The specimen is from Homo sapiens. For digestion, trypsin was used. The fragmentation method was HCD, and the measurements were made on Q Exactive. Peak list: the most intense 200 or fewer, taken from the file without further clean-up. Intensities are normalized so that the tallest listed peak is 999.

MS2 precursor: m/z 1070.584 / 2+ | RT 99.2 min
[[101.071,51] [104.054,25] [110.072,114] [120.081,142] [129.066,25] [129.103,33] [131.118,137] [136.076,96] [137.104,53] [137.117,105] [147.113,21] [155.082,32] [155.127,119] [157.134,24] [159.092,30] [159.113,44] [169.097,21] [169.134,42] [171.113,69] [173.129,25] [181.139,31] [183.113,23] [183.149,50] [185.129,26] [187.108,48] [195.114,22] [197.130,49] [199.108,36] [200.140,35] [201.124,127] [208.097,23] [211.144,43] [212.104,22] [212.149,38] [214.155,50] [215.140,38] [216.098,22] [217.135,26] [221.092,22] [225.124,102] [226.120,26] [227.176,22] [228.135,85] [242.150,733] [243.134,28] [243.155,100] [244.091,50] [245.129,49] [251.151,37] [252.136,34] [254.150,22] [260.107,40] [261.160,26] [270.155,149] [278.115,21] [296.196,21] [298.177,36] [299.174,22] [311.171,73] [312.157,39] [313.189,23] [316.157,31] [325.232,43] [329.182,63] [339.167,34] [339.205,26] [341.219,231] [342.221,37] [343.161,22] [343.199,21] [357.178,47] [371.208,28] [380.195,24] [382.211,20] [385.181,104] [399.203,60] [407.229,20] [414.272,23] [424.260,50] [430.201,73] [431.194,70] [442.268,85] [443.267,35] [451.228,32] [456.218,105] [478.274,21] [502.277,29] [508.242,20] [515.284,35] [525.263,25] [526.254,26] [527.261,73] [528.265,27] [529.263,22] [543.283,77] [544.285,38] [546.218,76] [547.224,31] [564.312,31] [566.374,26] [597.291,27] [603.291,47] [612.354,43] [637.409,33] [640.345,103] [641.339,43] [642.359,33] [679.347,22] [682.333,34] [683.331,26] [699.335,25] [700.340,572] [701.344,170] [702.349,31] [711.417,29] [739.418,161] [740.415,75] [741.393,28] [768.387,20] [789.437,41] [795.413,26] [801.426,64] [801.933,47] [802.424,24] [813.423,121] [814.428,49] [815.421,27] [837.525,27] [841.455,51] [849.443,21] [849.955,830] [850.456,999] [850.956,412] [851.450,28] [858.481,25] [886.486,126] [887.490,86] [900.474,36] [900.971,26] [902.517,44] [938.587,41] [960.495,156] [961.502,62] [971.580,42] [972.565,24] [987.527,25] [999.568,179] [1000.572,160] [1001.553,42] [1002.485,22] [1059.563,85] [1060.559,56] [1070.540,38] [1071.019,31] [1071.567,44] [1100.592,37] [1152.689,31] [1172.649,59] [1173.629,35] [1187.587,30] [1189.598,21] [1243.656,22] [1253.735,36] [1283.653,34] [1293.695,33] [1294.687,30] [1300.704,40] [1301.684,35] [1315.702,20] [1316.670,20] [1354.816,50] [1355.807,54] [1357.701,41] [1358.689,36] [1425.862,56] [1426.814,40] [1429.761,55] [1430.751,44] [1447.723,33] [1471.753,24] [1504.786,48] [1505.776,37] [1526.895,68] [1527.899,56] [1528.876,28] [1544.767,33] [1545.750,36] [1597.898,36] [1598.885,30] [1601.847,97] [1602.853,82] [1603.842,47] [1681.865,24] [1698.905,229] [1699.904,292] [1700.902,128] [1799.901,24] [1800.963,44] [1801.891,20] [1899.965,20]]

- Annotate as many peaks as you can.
  m/z 155.13: y1
m/z 270.16: y2
m/z 385.18: y3
m/z 456.22: y4
m/z 603.29: y5
m/z 700.34: y6
m/z 813.42: y7
m/z 960.50: y8
m/z 1059.56: y9
m/z 1172.65: y10
m/z 1300.70: y11
m/z 1504.79: y13
m/z 1601.85: y14
m/z 801.43: y14 2+
m/z 1698.91: y15
m/z 849.96: y15 2+
m/z 900.47: y16 2+
m/z 242.15: b2
m/z 341.22: b3
m/z 442.27: b4
m/z 137.12: y1-H2O
m/z 682.33: y6-H2O
m/z 795.41: y7-H2O
m/z 1429.76: y12-H2O
m/z 1681.87: y15-NH3
m/z 225.12: b2-NH3
m/z 424.26: b4-H2O
m/z 214.16: a2
m/z 414.27: a4
m/z 155.08: int. PG
m/z 171.11: int. TP-CO
m/z 173.13: int. VT-CO
m/z 183.11: int. VT-H2O
m/z 183.15: int. LP-CO
m/z 195.11: int. PP
m/z 199.11: int. TP
m/z 200.14: int. QV-CO
m/z 201.12: int. VT
m/z 211.14: int. LP
m/z 217.14: int. PF-CO
m/z 228.14: int. QV
m/z 245.13: int. PF
m/z 252.14: int. PPG
m/z 261.16: int. FL
m/z 298.18: int. VTP
m/z 311.17: int. QVT-H2O
m/z 329.18: int. QVT
m/z 399.20: int. PPGF
m/z 431.19: int. PFAD
m/z 527.26: int. PPGFQ
m/z 546.22: int. PFADD
m/z 640.35: int. PPGFQL
m/z 642.36: int. PGFQLV
m/z 101.07: immonium Q
m/z 120.08: immonium F
m/z 243.16: b2 iso1
m/z 342.22: b3 iso1
m/z 443.27: b4 iso1
m/z 528.27: int. PPGFQ iso1
m/z 547.22: int. PFADD iso1
m/z 683.33: y6-H2O iso1
m/z 701.34: y6 iso1
m/z 702.35: y6 iso2
m/z 801.93: y14 2+ iso1
m/z 814.43: y7 iso1
m/z 850.46: y15 2+ iso1
m/z 850.96: y15 2+ iso2
m/z 900.97: y16 2+ iso1
m/z 961.50: y8 iso1
m/z 1060.56: y9 iso1
m/z 1602.85: y14 iso1
m/z 1699.90: y15 iso1
m/z 1700.90: y15 iso2

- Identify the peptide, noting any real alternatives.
  IQVTPPGFQLVFLPFADDK[Label:13C(6)15N(2)] (prob. 99%)

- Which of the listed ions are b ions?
  b2, b3 and b4.

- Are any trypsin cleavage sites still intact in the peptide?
  There are none.